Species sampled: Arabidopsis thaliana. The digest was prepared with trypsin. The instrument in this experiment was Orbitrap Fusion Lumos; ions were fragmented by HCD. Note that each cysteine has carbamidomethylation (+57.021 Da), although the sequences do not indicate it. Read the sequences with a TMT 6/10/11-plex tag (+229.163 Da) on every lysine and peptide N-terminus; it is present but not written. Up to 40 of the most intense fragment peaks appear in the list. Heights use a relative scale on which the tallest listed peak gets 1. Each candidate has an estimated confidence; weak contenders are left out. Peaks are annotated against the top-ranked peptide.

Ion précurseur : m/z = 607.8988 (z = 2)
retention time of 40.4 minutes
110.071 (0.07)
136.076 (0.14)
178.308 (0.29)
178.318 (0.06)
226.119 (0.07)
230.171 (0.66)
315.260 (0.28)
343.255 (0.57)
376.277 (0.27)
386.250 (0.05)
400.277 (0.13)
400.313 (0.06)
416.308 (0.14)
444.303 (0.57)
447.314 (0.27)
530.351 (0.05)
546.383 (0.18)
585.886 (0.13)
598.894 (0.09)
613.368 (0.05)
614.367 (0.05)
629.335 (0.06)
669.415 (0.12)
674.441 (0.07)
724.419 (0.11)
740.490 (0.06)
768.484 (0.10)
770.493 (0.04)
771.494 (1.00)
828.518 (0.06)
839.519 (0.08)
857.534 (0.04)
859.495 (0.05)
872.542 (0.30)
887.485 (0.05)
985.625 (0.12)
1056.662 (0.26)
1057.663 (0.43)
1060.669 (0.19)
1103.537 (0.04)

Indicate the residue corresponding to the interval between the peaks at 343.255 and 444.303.
Gap 101.048: threonine (T), residue mass 101.048.

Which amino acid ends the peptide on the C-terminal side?
That is lysine (K).

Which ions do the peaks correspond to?
- 226.119: internal PQ
- 230.171: tag ion
- 315.260: a1
- 343.255: b1
- 376.277: y1
- 386.250: y5(2+)
- 416.308: a2
- 444.303: b2
- 447.314: y2
- 546.383: y3
- 598.894: precursor-H2O(2+)
- 669.415: b4
- 674.441: y4
- 740.490: a5
- 768.484: b5
- 771.494: y5
- 839.519: b6
- 872.542: y6

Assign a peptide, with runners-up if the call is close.
#1 LTPQVAK: near certain

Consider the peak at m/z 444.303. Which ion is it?
Peak at m/z 444.303, assigned b2: the first 2 residues (LT), charge 1+.

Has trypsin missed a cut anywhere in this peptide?
Count: 0.